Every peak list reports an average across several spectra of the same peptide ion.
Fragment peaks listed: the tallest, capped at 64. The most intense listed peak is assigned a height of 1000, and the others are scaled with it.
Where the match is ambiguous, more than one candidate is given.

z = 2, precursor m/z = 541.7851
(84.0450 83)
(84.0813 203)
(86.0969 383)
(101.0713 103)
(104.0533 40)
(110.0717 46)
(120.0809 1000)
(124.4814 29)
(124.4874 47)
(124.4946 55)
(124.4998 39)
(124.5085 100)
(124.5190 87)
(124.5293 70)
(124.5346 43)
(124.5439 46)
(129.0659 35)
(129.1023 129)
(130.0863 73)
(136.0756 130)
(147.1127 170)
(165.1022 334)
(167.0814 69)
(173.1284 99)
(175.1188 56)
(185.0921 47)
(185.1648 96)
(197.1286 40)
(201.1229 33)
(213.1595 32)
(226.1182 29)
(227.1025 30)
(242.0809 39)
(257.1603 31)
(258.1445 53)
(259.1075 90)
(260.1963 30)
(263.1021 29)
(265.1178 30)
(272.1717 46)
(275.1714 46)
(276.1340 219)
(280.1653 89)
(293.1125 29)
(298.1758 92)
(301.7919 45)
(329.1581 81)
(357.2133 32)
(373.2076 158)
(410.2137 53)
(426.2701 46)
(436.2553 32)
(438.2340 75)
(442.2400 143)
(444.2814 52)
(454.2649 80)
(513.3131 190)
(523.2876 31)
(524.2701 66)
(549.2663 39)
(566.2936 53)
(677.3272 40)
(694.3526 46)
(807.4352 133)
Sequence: FQLQQYQK, very high, 99%
Modified residues: none
Calculated mass: 1081.5556 Da
Explained intensity: 52%
Source protein: Dipeptide-binding protein (dppA, P23847)
Protein positions: 213-220
What each peak is: 147.1127: y1 | 275.1714: y2 | 438.2340: y3 | 566.2936: y4 | 694.3526: y5 | 807.4352: y6 | 276.1340: b2 | 129.1023: y1-H2O | 130.0863: y1-NH3 | 257.1603: y2-H2O | 258.1445: y2-NH3 | 549.2663: y4-NH3 | 677.3272: y5-NH3 | 259.1075: b2-NH3 | 84.0450: immonium Q-NH3 | 84.0813: immonium K-NH3 | 86.0969: immonium L/I | 101.0713: immonium Q | 120.0809: immonium F | 136.0756: immonium Y

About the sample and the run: The sample material stems from Escherichia coli. The peptide ions were fragmented by HCD.